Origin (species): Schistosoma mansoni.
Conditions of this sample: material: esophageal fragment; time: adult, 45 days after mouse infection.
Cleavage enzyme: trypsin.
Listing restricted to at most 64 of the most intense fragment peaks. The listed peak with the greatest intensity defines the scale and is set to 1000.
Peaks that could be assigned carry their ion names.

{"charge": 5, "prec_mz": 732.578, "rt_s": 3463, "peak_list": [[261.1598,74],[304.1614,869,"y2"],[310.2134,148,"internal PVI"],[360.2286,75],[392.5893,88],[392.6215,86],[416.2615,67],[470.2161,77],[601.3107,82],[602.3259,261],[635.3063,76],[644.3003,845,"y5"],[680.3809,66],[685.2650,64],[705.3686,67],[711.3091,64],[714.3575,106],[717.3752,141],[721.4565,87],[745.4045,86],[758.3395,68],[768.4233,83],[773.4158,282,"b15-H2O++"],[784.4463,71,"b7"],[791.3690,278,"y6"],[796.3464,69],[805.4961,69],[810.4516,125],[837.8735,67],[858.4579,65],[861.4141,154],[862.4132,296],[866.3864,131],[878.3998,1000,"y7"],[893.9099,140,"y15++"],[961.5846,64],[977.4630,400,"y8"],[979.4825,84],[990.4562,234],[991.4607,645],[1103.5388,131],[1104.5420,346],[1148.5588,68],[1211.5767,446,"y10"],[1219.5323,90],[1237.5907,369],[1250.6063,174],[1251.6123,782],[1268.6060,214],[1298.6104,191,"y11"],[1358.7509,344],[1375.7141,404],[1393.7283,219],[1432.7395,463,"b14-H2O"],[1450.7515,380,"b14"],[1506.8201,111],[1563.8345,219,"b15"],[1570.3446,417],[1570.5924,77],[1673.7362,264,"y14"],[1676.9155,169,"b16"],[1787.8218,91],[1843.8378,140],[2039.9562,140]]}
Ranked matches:
#1 KVSC(+57.02)PVIGGH(+57.02)SGITILPVISQC(+57.02)SPHVSFPQDER (very low, 25%)
#2 none of these (medium, 75%)